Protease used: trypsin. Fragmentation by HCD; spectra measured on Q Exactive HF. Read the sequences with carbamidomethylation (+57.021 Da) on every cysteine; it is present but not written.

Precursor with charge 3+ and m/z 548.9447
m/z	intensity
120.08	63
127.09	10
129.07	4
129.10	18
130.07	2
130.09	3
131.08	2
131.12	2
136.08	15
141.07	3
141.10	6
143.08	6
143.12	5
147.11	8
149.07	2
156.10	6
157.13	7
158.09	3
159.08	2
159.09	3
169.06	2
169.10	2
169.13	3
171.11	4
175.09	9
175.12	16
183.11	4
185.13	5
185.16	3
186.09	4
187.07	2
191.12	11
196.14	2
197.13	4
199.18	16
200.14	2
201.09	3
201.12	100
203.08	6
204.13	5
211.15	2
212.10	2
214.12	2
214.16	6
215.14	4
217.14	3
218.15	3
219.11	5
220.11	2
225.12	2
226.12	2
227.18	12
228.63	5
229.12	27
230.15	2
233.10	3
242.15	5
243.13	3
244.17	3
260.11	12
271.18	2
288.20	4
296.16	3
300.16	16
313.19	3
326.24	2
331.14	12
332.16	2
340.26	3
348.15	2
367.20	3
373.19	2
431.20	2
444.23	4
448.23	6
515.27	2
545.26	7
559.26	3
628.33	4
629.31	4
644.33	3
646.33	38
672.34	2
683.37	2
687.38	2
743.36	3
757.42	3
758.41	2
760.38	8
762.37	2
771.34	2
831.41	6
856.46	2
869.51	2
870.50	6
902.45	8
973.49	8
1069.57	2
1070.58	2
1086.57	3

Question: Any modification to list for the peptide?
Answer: No.

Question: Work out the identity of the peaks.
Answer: 158.09 -> y1-NH3, 175.12 -> y1, 201.12 -> a2, 214.12 -> internal AAA, 229.12 -> b2, 271.18 -> y2-NH3, 288.20 -> y2, 300.16 -> b3, 313.19 -> internal QIA, 331.14 -> internal AMQ, 431.20 -> b4, 444.23 -> internal IAMQ, 448.23 -> y3, 628.33 -> y5-H2O, 629.31 -> y5-NH3, 646.33 -> y5, 672.34 -> b6, 760.38 -> y6, 831.41 -> y7, 902.45 -> y8, 973.49 -> y9, 1086.57 -> y10

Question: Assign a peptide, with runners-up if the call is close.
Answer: {"DIAMQIAAANPTCIR": "99%"}

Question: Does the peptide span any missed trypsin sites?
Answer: Missed sites: 0.

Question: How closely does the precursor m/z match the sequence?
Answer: Taking 548.9447 as the calculated m/z, the error equals 0.0 ppm.

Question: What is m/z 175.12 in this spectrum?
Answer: At m/z 175.12: y1, corresponding to the last residue (R), charge 1+.

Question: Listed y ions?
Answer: y1, y2, y3, y5, y6, y7, y8, y9 and y10.